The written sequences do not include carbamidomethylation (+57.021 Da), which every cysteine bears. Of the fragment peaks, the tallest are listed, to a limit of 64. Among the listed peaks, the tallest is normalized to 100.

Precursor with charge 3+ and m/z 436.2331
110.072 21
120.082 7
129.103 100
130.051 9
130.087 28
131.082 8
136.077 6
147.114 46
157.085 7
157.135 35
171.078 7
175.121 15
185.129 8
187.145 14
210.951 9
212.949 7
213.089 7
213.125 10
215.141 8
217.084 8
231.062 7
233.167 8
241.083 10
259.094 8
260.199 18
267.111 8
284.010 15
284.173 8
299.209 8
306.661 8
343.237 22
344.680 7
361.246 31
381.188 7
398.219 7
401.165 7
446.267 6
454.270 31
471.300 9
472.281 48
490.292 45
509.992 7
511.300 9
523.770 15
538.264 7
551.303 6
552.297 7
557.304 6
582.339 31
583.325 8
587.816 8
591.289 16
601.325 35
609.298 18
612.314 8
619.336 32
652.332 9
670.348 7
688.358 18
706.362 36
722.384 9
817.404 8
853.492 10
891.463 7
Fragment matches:
- y1, 147.114
- y2, 260.199
- y3, 361.246
- y4, 490.292
- y5, 619.336
- y6, 706.362
- b3, 343.237
- b4, 472.281
- b5, 601.325
- b6, 688.358
- b6++, 344.680
- b7, 817.404
- y1-H2O, 129.103
- y1-NH3, 130.087
- b2-NH3, 213.125
- b4-H2O, 454.270
- b6-H2O, 670.348
- TI-CO internal, 187.145
- TI internal, 215.141
- ES internal, 217.084
- EE-H2O internal, 241.083
- EE internal, 259.094
Possible peptides:
1. KTIEESEETLK | 99%
Modifications: none
Precursor error: +8.5 ppm
Bonds covered: 8 of 10
Source protein: Structural maintenance of chromosomes protein 2 (SMC2, O95347)
Organism: Homo sapiens
Order not shown by the fragments: K1-I3

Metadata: The sample originates from Homo sapiens. Enzymatic digestion was performed using trypsin. Fragmentation mode: HCD.